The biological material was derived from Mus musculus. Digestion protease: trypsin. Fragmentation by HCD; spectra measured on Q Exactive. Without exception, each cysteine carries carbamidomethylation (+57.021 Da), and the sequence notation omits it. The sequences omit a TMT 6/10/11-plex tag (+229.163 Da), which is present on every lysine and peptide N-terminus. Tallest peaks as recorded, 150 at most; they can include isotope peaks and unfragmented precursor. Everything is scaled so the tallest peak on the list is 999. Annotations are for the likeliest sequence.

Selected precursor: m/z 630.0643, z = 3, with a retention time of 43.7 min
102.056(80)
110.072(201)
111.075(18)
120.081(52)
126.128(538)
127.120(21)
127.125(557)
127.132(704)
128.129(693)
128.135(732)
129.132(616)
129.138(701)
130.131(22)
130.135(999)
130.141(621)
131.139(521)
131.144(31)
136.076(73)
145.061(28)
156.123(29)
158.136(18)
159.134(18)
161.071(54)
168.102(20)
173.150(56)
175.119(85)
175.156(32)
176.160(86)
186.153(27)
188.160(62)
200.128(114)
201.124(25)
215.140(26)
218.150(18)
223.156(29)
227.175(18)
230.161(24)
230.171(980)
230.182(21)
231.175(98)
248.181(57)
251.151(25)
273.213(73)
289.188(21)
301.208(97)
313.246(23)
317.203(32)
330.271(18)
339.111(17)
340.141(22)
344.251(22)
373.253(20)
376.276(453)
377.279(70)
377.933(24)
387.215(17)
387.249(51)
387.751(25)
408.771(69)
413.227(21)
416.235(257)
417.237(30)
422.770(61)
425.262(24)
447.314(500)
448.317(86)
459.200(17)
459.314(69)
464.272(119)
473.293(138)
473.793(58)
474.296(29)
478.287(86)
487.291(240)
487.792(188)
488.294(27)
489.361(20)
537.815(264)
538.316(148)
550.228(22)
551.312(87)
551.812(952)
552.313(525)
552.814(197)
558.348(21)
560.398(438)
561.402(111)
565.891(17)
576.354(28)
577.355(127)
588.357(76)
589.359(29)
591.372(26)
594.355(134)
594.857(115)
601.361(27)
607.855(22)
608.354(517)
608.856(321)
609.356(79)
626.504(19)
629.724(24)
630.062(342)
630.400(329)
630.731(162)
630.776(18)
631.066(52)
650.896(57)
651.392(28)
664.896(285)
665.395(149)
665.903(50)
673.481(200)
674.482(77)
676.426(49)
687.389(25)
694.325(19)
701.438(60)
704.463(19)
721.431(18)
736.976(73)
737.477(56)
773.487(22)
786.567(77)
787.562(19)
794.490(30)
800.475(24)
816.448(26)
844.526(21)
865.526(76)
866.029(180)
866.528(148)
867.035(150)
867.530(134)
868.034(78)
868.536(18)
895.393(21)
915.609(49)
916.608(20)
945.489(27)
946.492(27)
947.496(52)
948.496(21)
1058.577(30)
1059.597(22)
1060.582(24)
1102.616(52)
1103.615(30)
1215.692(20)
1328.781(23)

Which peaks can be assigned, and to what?
376.28: y1 +K; 447.31: y2 +A; 560.40: y3 +I; 673.48: y4 +I; 786.57: y5 +I; 915.61: y6 +E; 558.35: y8++ +AE; 736.98: y9++ +K; 794.49: y10++ +D; 301.21: b1 +A; 416.24: b2 +D; 773.49: b3 +K; 387.25: b3++; 844.53: b4 +A; 422.77: b4++; 487.29: b5++ +E; 1102.62: b6 +E; 551.81: b6++; 1215.69: b7 +I; 608.35: b7++; 1328.78: b8 +I; 664.90: b8++; 721.43: b9++ +I; 478.29: b5-H2O++; 273.21: a1; 630.06: prec+++; 227.18: int(II); 473.29: int(DK); 687.39: int(KAEE); 102.06: Imm-E; 230.17: cleaved tag; 126.13: tag reporter; 127.12: tag reporter; 127.13: tag reporter; 127.13: tag reporter; 128.13: tag reporter; 128.14: tag reporter; 129.13: tag reporter; 129.14: tag reporter; 130.13: tag reporter; 130.14: tag reporter; 130.14: tag reporter; 131.14: tag reporter; 131.14: tag reporter; 231.18: cleaved tag isotope; 377.28: y1 isotope; 387.75: b3++ isotope; 417.24: b2 isotope; 448.32: y2 isotope; 474.30: int(DK) isotope; 487.79: b5++ isotope; 488.29: b5++ 2nd isotope; 552.31: b6++ isotope; 552.81: b6++ 2nd isotope; 561.40: y3 isotope; 608.86: b7++ isotope; 609.36: b7++ 2nd isotope; 630.40: prec+++ isotope; 630.73: prec+++ 2nd isotope; 631.07: prec+++ 3rd isotope; 665.40: b8++ isotope; 674.48: y4 isotope; 737.48: y9++ isotope; 916.61: y6 isotope; 1103.62: b6 isotope

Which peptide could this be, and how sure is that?
ADKAEEIIIAK
ID confidence: 99%

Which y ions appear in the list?
y1, y2, y3, y4, y5, y6, y8, y9 and y10.

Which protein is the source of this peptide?
Tubulin-specific chaperone E (Tbce, Q8CIV8), residues 348 to 358.

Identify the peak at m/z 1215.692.
m/z 1215.692 is assigned as b7, that is, the first 7 residues (ADKAEEI), charge 1+.